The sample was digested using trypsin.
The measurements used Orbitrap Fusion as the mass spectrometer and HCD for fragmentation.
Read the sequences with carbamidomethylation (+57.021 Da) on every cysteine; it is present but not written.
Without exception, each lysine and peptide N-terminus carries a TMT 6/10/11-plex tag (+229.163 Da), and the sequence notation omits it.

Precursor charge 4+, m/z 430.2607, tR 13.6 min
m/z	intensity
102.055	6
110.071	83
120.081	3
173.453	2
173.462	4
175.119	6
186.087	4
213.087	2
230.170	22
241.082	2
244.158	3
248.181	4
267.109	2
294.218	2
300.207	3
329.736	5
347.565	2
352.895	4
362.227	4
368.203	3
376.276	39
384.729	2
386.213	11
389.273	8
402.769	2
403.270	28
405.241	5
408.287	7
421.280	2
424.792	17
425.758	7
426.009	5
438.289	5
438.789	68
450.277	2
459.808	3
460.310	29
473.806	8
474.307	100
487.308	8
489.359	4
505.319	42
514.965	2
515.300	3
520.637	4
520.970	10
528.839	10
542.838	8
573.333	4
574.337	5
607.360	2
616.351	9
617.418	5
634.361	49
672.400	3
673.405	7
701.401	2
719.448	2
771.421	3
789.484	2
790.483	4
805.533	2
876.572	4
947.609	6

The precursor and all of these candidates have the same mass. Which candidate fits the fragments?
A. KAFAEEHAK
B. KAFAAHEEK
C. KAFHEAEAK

B
How many b and y ions does each candidate match? 7 for A, 17 for B and 5 for C.

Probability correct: 99%
Ion assignments:
  102.055 imm(E)
  110.071 imm(H)
  120.081 imm(F)
  230.170 tag ion
  244.158 y2-H2O++
  267.109 int. HE
  294.218 b1++
  329.736 b2++
  362.227 b6+++
  376.276 y1
  386.213 y4++
  403.270 b3++
  405.241 b7+++
  425.758 parent-H2O++++
  426.009 parent-H2O++++ iso1
  438.789 b4++
  474.307 b5++
  487.308 y2-H2O
  505.319 y2
  542.838 b6++
  607.360 b7++
  616.351 y3-H2O
  634.361 y3
  771.421 y4
  805.533 b3
  876.572 b4
  947.609 b5